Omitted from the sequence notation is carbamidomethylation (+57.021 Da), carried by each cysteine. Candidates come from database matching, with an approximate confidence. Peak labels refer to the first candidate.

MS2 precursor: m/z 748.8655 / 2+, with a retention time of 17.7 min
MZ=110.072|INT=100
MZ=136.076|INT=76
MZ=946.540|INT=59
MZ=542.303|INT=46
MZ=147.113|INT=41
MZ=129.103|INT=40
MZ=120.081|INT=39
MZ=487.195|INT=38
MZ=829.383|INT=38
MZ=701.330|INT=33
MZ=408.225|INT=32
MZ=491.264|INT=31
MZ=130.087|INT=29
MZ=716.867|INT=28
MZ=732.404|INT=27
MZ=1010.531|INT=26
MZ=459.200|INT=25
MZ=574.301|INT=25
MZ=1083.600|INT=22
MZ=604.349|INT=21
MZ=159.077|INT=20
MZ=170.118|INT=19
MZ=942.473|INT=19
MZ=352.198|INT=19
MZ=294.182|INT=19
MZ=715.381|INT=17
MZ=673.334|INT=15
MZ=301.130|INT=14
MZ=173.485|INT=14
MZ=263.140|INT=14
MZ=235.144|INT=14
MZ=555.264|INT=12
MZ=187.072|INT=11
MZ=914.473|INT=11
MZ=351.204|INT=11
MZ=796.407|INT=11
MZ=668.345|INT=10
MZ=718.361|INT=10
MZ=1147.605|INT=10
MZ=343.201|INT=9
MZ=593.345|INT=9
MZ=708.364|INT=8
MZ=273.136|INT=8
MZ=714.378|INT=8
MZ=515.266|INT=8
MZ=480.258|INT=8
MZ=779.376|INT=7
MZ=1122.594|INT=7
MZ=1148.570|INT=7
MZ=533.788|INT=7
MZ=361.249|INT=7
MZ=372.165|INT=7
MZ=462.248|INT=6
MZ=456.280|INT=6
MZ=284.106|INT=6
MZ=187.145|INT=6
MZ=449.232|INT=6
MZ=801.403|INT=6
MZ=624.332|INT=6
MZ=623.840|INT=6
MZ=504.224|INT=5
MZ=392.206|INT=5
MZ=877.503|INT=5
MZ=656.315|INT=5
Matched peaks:
mz,ion
147.113,y1+
294.182,y2+
351.204,y3+
408.225,y4+
555.264,y5+
668.345,y6+
796.407,y7+
1010.531,y8+
1147.605,y9+
574.301,y9++
187.072,b2+
487.195,b4+
701.330,b5+
829.383,b6+
942.473,b7+
129.103,y1-H2O+
130.087,y1-NH3+
491.264,y5-CH4SO+
604.349,y6-CH4SO+
732.404,y7-CH4SO+
779.376,y7-NH3+
946.540,y8-CH4SO+
1083.600,y9-CH4SO+
542.303,y9-CH4SO++
159.077,a2+
459.200,a4+
673.334,a5+
914.473,a7+
716.867,precursor-CH4SO++
273.136,int(YH-CO)
301.130,int(YH)
343.201,int(K[hydroxyisobutyryl]Q)
352.198,int(HK[hydroxyisobutyryl])
372.165,int(AYH)
456.280,int(K[hydroxyisobutyryl]QI)
480.258,int(HK[hydroxyisobutyryl]Q)
515.266,int(YHK[hydroxyisobutyryl])
593.345,int(HK[hydroxyisobutyryl]QI)
110.072,H immonium
120.081,F immonium
136.076,Y immonium
First choice: DAYHK[hydroxyisobutyryl]QIM[Oxidation]GGFK
Posterior probability: 90%
Error: +2.3 ppm
Explained intensity: 84%

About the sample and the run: The sample was sourced from Mus musculus. The enzyme used for digestion was trypsin. Setup: Q Exactive Plus, HCD.